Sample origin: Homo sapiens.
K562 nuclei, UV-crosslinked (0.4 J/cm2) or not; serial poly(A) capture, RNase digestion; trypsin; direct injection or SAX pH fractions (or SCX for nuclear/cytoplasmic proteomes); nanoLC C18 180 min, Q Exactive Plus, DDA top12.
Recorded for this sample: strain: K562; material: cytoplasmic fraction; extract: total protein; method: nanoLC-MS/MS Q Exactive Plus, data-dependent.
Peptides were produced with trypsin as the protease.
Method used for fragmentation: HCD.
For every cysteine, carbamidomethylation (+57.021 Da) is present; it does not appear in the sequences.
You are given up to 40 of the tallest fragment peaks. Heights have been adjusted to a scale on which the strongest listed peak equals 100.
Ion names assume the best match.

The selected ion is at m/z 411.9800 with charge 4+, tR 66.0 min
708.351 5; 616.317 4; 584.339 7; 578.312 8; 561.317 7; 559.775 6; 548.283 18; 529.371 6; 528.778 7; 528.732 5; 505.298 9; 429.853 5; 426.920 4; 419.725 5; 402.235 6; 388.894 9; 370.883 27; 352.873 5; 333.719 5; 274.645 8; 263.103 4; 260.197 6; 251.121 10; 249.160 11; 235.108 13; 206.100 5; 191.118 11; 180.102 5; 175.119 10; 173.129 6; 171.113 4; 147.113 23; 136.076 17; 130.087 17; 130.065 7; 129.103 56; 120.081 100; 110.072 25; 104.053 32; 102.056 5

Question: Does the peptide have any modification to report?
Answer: Nope.

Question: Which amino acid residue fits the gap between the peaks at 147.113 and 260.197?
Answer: It works out to 113.084, which fits leucine or isoleucine (L/I) (residue mass 113.084).

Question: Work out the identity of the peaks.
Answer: 147.11 y1 +K | 260.20 y2 +I | 529.37 y5 +AVV | 333.72 y6^2 +H | 584.34 y11^2 | 129.10 y1-H2O | 130.09 y1-NH3 | 251.12 a2 | 171.11 int(AV) | 102.06 immonium E | 104.05 immonium M | 110.07 immonium H | 120.08 immonium F

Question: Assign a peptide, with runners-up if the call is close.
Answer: MFAKGTEITHAVVIK (90%)

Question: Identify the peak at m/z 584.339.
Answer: Identity of m/z 584.339: y11^2 - the last 11 residues (GTEITHAVVIK), charge 2+.

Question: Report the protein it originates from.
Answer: Eukaryotic translation initiation factor 3 subunit C-like protein (EIF3CL, B5ME19), residues 318 to 332; the same sequence is also encoded elsewhere (other genes: 1).

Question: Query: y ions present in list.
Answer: y1, y2, y5, y6 and y11.